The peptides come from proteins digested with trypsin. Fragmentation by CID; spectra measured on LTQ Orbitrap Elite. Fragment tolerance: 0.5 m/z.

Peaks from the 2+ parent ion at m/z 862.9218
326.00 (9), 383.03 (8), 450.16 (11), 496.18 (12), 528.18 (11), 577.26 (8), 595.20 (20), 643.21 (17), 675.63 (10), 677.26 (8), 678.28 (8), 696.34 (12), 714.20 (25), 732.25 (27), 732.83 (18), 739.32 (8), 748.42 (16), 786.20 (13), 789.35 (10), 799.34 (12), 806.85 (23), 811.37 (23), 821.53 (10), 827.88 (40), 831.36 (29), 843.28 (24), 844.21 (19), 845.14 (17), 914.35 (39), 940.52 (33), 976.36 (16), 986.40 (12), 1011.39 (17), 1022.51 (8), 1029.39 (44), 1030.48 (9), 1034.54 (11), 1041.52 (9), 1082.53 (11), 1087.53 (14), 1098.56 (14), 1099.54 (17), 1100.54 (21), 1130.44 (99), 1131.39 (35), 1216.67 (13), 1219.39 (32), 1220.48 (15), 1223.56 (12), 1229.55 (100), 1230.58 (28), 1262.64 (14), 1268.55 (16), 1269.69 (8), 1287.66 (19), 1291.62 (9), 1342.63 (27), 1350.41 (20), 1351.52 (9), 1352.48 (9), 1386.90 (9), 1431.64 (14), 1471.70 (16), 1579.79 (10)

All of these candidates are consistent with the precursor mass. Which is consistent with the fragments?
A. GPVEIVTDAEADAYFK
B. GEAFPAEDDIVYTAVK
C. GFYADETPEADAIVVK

(A)
Matches (b and y ions) = 20 for A, 2 for B and 1 for C.

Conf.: 99%
Explained peaks: b4 (383.03), b5 (496.18), y4 (528.18), b6-H2O (577.26), b6 (595.20), y5 (643.21), b7 (696.34), y6 (714.20), b8 (811.37), y7 (843.28), y8 (914.35), b10 (1011.39), y9 (1029.39), y9 isotope (1030.48), b11 (1082.53), y10 (1130.44), y10 isotope (1131.39), y11 (1229.55), y11 isotope (1230.58), b13 (1268.55), b13 isotope (1269.69), y12 (1342.63), b14 (1431.64), y13 (1471.70)